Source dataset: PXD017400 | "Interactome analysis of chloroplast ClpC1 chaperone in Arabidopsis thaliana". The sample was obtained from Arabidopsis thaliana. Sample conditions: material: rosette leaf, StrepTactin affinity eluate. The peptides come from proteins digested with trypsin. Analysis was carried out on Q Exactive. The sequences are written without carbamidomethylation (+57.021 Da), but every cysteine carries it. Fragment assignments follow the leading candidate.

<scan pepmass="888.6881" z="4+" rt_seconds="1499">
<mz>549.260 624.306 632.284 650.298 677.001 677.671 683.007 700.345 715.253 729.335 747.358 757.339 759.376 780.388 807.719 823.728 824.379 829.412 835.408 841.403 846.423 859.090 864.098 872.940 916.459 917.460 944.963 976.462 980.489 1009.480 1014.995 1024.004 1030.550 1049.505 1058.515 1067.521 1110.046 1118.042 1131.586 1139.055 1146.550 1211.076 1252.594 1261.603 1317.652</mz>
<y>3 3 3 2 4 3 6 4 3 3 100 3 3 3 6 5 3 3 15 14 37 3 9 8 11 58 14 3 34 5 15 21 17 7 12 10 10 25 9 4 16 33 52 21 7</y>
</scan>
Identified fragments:
549.260 y5
650.298 y6 +T
747.358 y7 +P
846.423 y8 +V
917.460 y9 +A
1030.550 y10 +L
1131.586 y11 +T
1317.652 y13 +GE
872.940 b15^2
916.459 b16^2 +S
944.963 b17^2 +G
980.489 b18^2 +A
1024.004 b19^2 +S
683.007 b19^3
1067.521 b20^2 +S
1118.042 b21^2 +T
1146.550 b22^2 +G
1211.076 b23^2 +E
807.719 b23^3
1261.603 b24^2 +T
841.403 b24^3
632.284 y6-H2O
729.335 y7-H2O
1014.995 b19-H2O^2
1058.515 b20-H2O^2
1252.594 b24-H2O^2
Match: EWKPKPVVNHNTT[Formyl]QGSGASSTGETLAVPTEASDK 5%; alternatively EWKPKPVVNHNT[Formyl]TQGSGASSTGETLAVPTEASDK 5%; alternatively EWK[Formyl]PKPVVNHNTTQGSGASSTGETLAVPTEASDK 5%; alternatively [Formyl]-EWKPKPVVNHNTTQGSGASSTGETLAVPTEASDK 5%
The fragments leave the site open.
Observed mass: 3550.723 Da